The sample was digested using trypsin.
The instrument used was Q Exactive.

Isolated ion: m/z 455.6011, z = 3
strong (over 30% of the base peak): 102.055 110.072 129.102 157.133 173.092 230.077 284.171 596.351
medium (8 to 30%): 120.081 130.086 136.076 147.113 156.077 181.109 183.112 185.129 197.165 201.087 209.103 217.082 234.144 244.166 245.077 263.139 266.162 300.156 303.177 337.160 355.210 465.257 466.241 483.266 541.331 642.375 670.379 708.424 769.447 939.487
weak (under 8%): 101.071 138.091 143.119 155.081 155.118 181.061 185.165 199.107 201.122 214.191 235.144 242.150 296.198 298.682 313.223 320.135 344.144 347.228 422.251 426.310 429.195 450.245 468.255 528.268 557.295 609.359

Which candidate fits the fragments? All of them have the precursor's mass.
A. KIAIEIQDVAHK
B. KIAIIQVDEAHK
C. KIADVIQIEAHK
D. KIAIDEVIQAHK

KIAIDEVIQAHK, option D. Matched b and y fragment ions: 6 for A, 6 for B, 4 for C and 12 for D.

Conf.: 99%
What each peak is: 101.071 Q immonium, 102.055 E immonium, 110.072 H immonium, 129.102 y1-H2O, 130.086 y1-NH3, 147.113 y1, 214.191 a2, 266.162 y2-H2O, 284.171 y2, 296.198 b3-NH3, 298.682 y5++, 300.156 internal AID, 313.223 b3, 337.160 internal QAH, 344.144 internal DEV, 355.210 y3, 426.310 b4, 450.245 internal IQAH, 465.257 y4-H2O, 466.241 y4-NH3, 483.266 y4, 541.331 b5, 596.351 y5, 670.379 b6, 769.447 b7, 939.487 y8